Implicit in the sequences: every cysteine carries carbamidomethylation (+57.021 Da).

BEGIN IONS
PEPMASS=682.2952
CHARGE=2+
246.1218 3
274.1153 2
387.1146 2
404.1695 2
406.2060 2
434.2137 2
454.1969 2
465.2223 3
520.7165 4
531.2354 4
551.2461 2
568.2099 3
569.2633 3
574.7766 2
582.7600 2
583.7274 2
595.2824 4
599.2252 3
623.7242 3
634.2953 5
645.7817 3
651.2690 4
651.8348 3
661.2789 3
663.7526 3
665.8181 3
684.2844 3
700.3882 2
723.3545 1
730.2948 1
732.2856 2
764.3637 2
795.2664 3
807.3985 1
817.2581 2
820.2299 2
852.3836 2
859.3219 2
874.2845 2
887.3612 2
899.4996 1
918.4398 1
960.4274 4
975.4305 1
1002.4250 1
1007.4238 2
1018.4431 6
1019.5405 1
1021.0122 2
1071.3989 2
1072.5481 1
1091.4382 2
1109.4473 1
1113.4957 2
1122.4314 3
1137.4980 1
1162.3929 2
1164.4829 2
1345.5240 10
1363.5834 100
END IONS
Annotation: 434.2137: y3, 634.2953: y5, 960.4274: y8, 404.1695: b3, 730.2948: b6, 859.3219: b7, 732.2856: y6-NH3, 1363.5834: p
Best candidate: SCRPNDEACVR 90%
Mods: only the fixed ones | Molecular formula: C51H86N20O20S2 | Calculated monoisotopic mass: 1362.5769 Da | Precursor mass error: -0.7 ppm | Matched intensity: 48% | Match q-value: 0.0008 | Protein's organism: Mus musculus

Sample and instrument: This sample is of Mus musculus origin. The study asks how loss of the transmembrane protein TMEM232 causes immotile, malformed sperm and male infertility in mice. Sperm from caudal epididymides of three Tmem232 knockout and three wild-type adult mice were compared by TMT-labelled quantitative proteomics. Sample conditions: material: sperm from caudal epididymis; time: 8 weeks old; multiplexed genotypes: Tmem232 knockout and wild type. The digest was prepared with trypsin. The instrument was timsTOF Pro. Fragment m/z values are singly charged equivalents where a charge could be assigned, and as recorded otherwise.